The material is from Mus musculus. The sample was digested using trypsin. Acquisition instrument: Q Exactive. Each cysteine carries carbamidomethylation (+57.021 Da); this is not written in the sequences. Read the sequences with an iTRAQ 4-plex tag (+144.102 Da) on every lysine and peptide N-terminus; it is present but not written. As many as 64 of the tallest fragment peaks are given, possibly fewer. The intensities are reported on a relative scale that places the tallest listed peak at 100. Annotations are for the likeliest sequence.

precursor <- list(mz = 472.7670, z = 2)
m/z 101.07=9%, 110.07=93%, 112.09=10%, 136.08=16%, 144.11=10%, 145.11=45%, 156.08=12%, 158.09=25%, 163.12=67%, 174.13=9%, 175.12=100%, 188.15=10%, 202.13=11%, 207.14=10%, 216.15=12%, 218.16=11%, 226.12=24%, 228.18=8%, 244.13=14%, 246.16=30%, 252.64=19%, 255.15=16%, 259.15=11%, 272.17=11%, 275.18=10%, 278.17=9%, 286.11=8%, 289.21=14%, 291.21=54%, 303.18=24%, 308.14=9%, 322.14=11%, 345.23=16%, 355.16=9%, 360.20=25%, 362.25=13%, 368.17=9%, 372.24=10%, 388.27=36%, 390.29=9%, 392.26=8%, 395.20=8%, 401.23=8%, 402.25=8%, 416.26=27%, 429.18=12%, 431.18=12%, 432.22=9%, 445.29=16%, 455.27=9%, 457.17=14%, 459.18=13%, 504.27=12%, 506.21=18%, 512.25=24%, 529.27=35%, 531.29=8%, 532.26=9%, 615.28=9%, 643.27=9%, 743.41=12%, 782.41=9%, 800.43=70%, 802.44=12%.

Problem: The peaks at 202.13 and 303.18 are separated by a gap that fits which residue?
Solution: The spacing of 101.05 matches threonine (T), whose residue mass is 101.05.

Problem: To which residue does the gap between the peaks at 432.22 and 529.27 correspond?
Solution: A difference of 97.05 is observed; it matches proline (P), residue mass 97.05.

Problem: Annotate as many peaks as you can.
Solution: 175.12 [y1], 145.11 [tag ion], 388.27 [a3], 529.27 [y4], 416.26 [b3], 158.09 [y1-NH3], 303.18 [b2], 512.25 [y4-NH3], 743.41 [y6], 202.13 [b1], 112.09 [imm R-NH3], 275.18 [a2], 432.22 [y3], 101.07 [imm Q], 355.16 [int(PQE)], 174.13 [a1]

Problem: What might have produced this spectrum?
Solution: GTLPQER 95%

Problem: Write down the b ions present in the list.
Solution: b1, b2 and b3.

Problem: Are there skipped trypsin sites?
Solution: It has none.

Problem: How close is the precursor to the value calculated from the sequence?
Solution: The error is -1.5 ppm, given a calculated m/z of 472.7677.